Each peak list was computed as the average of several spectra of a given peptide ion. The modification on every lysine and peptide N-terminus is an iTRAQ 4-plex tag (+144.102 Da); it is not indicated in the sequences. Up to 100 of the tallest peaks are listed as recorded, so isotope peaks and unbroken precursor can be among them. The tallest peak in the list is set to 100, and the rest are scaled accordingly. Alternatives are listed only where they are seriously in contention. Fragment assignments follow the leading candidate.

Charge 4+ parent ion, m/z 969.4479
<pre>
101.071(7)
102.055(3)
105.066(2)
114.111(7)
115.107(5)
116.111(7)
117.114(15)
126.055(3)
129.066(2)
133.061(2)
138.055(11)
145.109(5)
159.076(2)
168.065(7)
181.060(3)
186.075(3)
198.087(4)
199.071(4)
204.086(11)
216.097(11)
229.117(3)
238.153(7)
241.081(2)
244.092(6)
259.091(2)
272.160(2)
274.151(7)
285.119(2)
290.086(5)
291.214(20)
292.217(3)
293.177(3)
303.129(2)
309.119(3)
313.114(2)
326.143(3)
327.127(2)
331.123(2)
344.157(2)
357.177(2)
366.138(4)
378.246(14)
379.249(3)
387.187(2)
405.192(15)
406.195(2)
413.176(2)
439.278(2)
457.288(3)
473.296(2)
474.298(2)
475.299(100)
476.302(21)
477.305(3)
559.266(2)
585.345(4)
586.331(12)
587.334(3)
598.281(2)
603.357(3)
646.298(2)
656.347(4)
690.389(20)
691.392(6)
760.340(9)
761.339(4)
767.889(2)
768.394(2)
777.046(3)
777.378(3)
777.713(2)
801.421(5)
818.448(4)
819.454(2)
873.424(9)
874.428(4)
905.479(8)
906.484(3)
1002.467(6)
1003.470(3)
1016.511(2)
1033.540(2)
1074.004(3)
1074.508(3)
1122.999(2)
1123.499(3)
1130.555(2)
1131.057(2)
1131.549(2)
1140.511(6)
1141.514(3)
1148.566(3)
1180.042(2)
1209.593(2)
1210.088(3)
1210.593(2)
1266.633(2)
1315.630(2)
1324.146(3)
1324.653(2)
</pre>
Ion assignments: y3 = 475.30; y3 isotope = 476.30; y5 = 690.39; y1 = 291.21; reporter ion = 117.11; b2 = 405.19; y2 = 378.25; y4-NH3 = 586.33; internal-QS = 216.10; b6 = 760.34; b7 = 873.42; y7 = 905.48; reporter ion = 116.11; imm(Q) = 101.07; y3++ = 238.15; reporter ion = 114.11; b1 = 274.15; internal-DQ = 244.09; b8 = 1002.47; y5 isotope = 691.39; cleaved tag = 145.11; reporter ion = 115.11; y6-NH3 = 801.42; y6 = 818.45; internal-QS-H2O = 198.09; y4-H2O = 585.35; b6 isotope = 761.34; b7 isotope = 874.43; y7 isotope = 906.48; y3-H2O = 457.29; y4 = 603.36; b19-H3PO4++ isotope = 1123.50; y9 = 1148.57; y3 2nd isotope = 477.31; b8 isotope = 1003.47; y4-H2O++ = 293.18; y4-NH3 isotope = 587.33; internal-QSQ-H2O = 326.14; internal-EV = 229.12; y2 isotope = 379.25; imm(E) = 102.06; y1 isotope = 292.22; b2 isotope = 406.20; b19-H3PO4++ = 1123.00; y9-H2O = 1130.56; internal-EE-H2O = 241.08; internal-SALD = 387.19; b4 = 559.27; internal-DQS-H2O = 313.11; internal-DQS = 331.12; y9-H2O isotope = 1131.55; y8-NH3 = 1016.51; internal-QSQ = 344.16; internal-SQS-H2O = 285.12; internal-NIE = 357.18; internal-SQS = 303.13; b5 = 646.30; y6 isotope = 819.45; internal-PGSNIE = 598.28; internal-LSA = 272.16; internal-EE = 259.09; internal-SA = 159.08; y8 = 1033.54
Matches:
1. EMPGSNIES(+79.97)S(+79.97)PEVEERPAVLSALDQSQSQPSK - almost certain, 98%
Modifications: phosphorylation on S9 and phosphorylation on S10
Intensity explained: 79%
Bonds covered: 16 of 31
Organism: Mus musculus

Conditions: The material is from Mus musculus. These are HCD spectra.